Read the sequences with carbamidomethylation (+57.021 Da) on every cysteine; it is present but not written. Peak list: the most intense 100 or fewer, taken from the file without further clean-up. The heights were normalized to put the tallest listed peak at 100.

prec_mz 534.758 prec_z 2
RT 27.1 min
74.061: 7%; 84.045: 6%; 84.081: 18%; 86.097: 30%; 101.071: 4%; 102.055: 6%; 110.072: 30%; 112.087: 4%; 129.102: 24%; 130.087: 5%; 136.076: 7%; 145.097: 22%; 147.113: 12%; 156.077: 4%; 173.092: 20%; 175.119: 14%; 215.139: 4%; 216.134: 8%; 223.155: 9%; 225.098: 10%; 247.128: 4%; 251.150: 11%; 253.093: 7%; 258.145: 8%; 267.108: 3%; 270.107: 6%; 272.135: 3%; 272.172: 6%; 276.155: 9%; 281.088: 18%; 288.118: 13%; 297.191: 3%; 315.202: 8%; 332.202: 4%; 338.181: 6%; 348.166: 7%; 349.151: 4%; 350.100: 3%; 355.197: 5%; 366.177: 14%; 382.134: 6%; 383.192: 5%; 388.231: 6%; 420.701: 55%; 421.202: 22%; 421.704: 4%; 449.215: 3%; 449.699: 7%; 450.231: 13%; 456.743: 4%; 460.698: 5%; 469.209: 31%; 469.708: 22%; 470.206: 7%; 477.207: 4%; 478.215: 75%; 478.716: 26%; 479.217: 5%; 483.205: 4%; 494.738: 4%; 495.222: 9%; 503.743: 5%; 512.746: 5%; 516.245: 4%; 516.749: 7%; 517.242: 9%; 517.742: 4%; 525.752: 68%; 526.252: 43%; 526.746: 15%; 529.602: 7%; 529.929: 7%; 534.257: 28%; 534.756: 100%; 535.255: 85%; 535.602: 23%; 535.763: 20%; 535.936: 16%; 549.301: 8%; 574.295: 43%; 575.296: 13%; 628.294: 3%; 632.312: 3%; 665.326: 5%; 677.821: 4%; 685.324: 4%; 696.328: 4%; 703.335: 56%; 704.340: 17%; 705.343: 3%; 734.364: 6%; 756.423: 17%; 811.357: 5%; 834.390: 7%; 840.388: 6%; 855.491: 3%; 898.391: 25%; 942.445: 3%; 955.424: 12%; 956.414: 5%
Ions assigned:
175.119 → y1
388.231 → y3
574.295 → y5
703.335 → y6
840.388 → y7
420.701 → y7++
955.424 → y8
478.215 → y8++
366.177 → b3
495.222 → b4
272.135 → y2-NH3
685.324 → y6-H2O
469.209 → y8-H2O++
348.166 → b3-H2O
349.151 → b3-NH3
477.207 → b4-H2O
338.181 → a3
525.752 → parent-H2O++
534.756 → parent++
225.098 → internal N[Deamidated]H-CO
253.093 → internal N[Deamidated]H
267.108 → internal HE
382.134 → internal N[Deamidated]HE
84.045 → Imm-E-H2O
86.097 → Imm-L/I
102.055 → Imm-E
110.072 → Imm-H
112.087 → Imm-R-NH3
421.202 → y7++ M+1
421.704 → y7++ M+2
469.708 → y8-H2O++ M+1
470.206 → y8-H2O++ M+2
478.716 → y8++ M+1
479.217 → y8++ M+2
526.252 → parent-H2O++ M+1
535.255 → parent++ M+1
575.296 → y5 M+1
704.340 → y6 M+1
705.343 → y6 M+2
Putative IDs: {"IN[Deamidated]HEGEVNR": "confident"}
PTMs: deamidation on N2 | Formula: C43H69N15O17 | Theoretical neutral mass: 1067.4996 Da | Order not fixed by the main ion series: G5-E6, V7-N8
Looks chimeric with: TASDM[Oxidation]VSTSR (2+), giving b2 173.092, y4 450.231, y5 549.301, y7 811.357, y8 898.391

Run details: Derived from Homo sapiens. Conditions of this sample: material: glioblastoma cell line cells. Fragmentation type: HCD.